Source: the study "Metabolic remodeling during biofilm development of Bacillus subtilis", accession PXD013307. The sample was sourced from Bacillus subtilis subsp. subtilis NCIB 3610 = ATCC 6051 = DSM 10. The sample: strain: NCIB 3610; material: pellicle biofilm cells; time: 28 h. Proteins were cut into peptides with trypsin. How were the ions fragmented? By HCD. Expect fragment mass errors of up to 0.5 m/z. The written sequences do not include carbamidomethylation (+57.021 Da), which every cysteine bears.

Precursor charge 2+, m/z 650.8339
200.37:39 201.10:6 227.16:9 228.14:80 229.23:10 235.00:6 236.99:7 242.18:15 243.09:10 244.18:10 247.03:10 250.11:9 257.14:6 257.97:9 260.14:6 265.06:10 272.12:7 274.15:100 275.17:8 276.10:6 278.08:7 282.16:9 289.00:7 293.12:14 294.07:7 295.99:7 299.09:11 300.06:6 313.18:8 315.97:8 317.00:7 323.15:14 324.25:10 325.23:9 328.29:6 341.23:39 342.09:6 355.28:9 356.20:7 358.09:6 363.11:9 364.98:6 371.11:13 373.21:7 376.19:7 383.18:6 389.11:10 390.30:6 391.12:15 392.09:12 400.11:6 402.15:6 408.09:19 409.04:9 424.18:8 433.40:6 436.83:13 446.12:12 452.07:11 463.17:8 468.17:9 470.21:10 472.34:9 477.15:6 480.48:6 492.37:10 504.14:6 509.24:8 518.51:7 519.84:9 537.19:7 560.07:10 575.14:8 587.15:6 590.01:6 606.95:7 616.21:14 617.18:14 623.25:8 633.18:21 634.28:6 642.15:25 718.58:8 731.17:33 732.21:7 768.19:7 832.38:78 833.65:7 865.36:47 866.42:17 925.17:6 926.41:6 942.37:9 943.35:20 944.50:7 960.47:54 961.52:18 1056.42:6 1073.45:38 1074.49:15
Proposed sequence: NLLQTNGNGDVR
Chance of being right: 0.99
Modified residues: none; Formula: C52H89N19O20; Theoretical neutral mass: 1299.6531 Da; Bond coverage: 7 of 11; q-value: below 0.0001; Source protein: DNA mismatch repair protein MutL (mutL, P49850); Position in protein: 194-205; Protein's organism: Bacillus subtilis; Order not shown by the fragments: N1-L2, N6-N8, V11-R12
Fragment assignments: [(274.15, "y2"), (389.11, "y3"), (446.12, "y4"), (731.17, "y7"), (832.38, "y8"), (960.47, "y9"), (1073.45, "y10"), (228.14, "b2"), (341.23, "b3"), (257.14, "y2-NH3"), (942.37, "y9-H2O"), (943.35, "y9-NH3"), (1056.42, "y10-NH3"), (323.15, "b3-H2O"), (313.18, "a3"), (732.21, "y7 13C"), (944.50, "y9-NH3 13C"), (961.52, "y9 13C"), (1074.49, "y10 13C")]